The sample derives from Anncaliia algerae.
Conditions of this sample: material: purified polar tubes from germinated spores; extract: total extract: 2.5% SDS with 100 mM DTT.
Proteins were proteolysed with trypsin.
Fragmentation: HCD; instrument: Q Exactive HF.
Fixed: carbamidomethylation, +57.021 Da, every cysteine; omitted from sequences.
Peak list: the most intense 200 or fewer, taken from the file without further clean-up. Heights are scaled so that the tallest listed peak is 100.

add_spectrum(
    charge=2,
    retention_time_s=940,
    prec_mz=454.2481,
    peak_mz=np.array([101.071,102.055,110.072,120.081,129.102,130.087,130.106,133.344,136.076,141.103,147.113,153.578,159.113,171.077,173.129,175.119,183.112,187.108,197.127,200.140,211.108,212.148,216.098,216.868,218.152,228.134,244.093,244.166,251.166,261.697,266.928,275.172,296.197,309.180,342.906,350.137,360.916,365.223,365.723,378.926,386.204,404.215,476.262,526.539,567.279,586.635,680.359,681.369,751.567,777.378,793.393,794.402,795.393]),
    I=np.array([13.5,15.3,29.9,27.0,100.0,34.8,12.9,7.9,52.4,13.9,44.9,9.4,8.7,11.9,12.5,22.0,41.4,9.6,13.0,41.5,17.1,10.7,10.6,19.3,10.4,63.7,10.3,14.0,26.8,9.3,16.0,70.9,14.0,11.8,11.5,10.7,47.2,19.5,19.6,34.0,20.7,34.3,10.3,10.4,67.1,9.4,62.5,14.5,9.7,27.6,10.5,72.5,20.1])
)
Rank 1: INIYEGAK
Probability correct: 99%
Modified residues: none | Share of listed intensity explained: 57% | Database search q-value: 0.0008 | Residues whose order the peaks leave open: none
Interpreted peaks:
imm. E	102.055
y1-H2O	129.102
y1-NH3	130.087
y1-H2O iso1	130.106
imm. Y	136.076
y1	147.113
a2	200.140
b2-NH3	211.108
y2	218.152
b2	228.134
y3	275.172
YEG internal	350.137
y4-H2O	386.204
y4	404.215
y5	567.279
y6	680.359
y7-NH3	777.378
y7	794.402